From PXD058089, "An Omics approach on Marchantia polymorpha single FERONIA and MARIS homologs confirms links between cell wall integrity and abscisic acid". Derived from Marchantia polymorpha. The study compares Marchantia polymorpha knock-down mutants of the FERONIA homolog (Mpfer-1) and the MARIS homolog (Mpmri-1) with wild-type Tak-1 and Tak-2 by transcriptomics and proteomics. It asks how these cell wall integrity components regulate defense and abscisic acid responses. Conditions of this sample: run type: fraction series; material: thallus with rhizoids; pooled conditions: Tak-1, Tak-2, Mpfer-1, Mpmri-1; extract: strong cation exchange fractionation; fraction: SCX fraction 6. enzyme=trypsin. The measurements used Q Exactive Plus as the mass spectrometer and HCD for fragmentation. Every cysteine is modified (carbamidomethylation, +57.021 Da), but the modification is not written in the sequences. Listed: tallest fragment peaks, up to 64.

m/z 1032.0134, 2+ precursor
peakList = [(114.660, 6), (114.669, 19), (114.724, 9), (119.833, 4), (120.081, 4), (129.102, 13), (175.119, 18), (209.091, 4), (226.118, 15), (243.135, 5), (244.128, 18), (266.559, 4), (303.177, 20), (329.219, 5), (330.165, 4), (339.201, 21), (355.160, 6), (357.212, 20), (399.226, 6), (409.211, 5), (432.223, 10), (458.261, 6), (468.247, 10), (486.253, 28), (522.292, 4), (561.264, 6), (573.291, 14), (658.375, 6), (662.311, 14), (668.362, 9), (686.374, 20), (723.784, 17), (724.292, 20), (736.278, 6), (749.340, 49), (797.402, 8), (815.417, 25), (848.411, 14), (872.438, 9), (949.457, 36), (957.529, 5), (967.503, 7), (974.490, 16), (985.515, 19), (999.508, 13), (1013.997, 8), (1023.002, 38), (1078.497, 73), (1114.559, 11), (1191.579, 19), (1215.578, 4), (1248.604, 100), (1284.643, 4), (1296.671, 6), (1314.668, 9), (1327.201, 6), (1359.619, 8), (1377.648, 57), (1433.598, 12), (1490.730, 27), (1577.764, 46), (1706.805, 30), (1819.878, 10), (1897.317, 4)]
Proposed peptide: DKLESLEGIETVSTEEQR (0.99)
Elemental formula: C85H143N23O36
Theoretical neutral mass: 2062.0066 Da
Mass error: +2.7 ppm
Cleavages seen: 17 of 17
Observed mass: 2062.012 Da
Order not fixed by the main ion series: none
Matched peaks: {"y1": 175.12, "b2-H2O": 226.12, "int(LE)": 243.14, "b2": 244.13, "y2": 303.18, "a3": 329.22, "int(LES)": 330.17, "b3-H2O": 339.20, "b3": 357.21, "y3": 432.22, "a4": 458.26, "b4-H2O": 468.25, "b4": 486.25, "y4": 561.26, "b5": 573.29, "a6": 658.38, "y5": 662.31, "b6-H2O": 668.36, "b6": 686.37, "y6": 749.34, "b7-H2O": 797.40, "b7": 815.42, "y7": 848.41, "b8": 872.44, "y8": 949.46, "a9": 957.53, "b9-H2O": 967.50, "y17²⁺": 974.49, "b9": 985.52, "p-H2O²⁺": 1023.00, "y9": 1078.50, "b10": 1114.56, "y10": 1191.58, "y11": 1248.60, "b12-H2O": 1296.67, "b12": 1314.67, "y12-H2O": 1359.62, "y12": 1377.65, "y13": 1490.73, "y14": 1577.76, "y15": 1706.81, "y16": 1819.88}